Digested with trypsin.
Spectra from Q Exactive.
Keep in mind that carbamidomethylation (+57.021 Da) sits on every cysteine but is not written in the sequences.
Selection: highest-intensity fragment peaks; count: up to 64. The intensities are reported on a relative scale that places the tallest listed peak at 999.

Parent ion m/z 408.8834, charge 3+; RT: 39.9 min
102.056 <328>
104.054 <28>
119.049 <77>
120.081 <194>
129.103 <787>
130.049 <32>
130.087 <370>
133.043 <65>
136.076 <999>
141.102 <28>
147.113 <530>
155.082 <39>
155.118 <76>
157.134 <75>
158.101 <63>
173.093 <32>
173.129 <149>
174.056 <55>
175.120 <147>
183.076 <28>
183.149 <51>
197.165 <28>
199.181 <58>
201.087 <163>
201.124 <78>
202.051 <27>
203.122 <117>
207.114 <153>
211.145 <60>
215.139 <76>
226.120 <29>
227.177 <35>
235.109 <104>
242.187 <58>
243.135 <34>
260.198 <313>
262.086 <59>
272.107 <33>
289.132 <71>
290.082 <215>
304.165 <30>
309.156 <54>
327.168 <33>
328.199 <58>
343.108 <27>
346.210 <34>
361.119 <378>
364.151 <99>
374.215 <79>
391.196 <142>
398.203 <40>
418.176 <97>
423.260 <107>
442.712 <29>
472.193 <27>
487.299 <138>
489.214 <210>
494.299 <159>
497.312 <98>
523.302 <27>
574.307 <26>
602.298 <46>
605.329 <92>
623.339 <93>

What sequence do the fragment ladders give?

The precursor ion at m/z 408.8834 carries charge 3+, so its neutral mass is 1223.628 Da.

y series read C-terminus first; origin at water plus a proton (19.018):
y1 147.113: +128.095 = K
y2 260.198: +113.085 = L/I
y3 423.260: +163.062 = Y
y4 494.299: +71.039 = A
y5 623.339: +129.040 = E
Step from the final y ion to the whole peptide (MH+): 601.30 = a gap (residues unknown)

b ions read from the N-terminal end; the starting point is a proton (1.007):
b2 289.132: +288.125 = a gap consistent with C(+57.02) + K
b3 418.176: +129.044 = E
b4 489.214: +71.038 = A
b5 602.298: +113.084 = L/I

So far the sequence reads <gap 288.125>EALEAYLK, with masses in place of the unread parts. Read L as L or I.

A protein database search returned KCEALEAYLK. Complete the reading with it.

Gap 288.125 -> KC[+57.0215] (288.126)
Whole peptide: calculated 1223.622 Da, measured 1223.628.

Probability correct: 99%
Fragment matches: 147.113 y1 | 260.198 y2 | 423.260 y3 | 494.299 y4 | 623.339 y5 | 289.132 b2 | 418.176 b3 | 489.214 b4 | 602.298 b5 | 129.103 y1-H2O | 130.087 y1-NH3 | 242.187 y2-H2O | 605.329 y5-H2O | 272.107 b2-NH3 | 472.193 b4-NH3 | 574.307 a5 | 343.108 int CEA-H2O | 361.119 int CEA | 364.151 int EAY | 102.056 imm. E | 133.043 imm. C(cam) | 136.076 imm. Y